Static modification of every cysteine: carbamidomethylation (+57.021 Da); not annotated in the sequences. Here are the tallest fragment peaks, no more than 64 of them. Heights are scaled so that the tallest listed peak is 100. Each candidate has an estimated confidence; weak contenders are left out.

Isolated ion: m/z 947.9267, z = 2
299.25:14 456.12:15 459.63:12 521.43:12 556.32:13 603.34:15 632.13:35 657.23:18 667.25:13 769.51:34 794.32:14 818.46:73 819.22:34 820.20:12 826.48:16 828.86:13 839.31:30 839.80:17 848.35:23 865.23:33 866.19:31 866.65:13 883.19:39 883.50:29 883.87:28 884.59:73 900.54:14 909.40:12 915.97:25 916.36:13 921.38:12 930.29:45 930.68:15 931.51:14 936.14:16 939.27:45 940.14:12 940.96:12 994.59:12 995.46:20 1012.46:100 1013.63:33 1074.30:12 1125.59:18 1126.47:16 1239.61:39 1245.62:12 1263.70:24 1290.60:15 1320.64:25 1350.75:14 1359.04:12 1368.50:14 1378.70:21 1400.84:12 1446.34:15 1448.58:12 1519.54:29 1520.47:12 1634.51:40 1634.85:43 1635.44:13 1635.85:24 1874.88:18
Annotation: 632.13 = y7, 769.51 = y8 +H, 826.48 = y9 +G, 1125.59 = y12 +IEG, 1239.61 = y13 +N, 1368.50 = y14 +E, 1263.70 = b11, 1320.64 = b12 +G, 1448.58 = b14 +GA, 1519.54 = b15 +A, 1634.85 = b16 +D, 994.59 = b8-18, 1245.62 = b11-18, 883.19 = y10 or b7, 995.46 = b8-17 or y11-17, 1012.46 = y11 or b8, 939.27 = precursor-18(2+), 1520.47 = b15+i
Possible identities:
#1 SLYYENIEGGHGGAADNK, 99%
Chemical formula: C81H119N23O30; Theoretical neutral mass: 1893.8493 Da; Intensity explained: 35%; Bonds covered: 10 of 17; Protein: Prolyl endopeptidase (AB1Y20_008671, A0AB34ITX2); Position in protein: 689-706; Protein's organism: Prymnesium parvum

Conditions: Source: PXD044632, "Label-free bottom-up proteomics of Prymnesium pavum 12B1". Sample species: Prymnesium parvum. Sample conditions: strain: 12B1; material: lyophilized cell pellet; extract: tryptic peptides (urea/SDS lysate). The protease used was trypsin. Mass spectrometer Orbitrap Fusion, fragmentation CID. Low-resolution MS/MS; allow 0.5 m/z on fragment masses.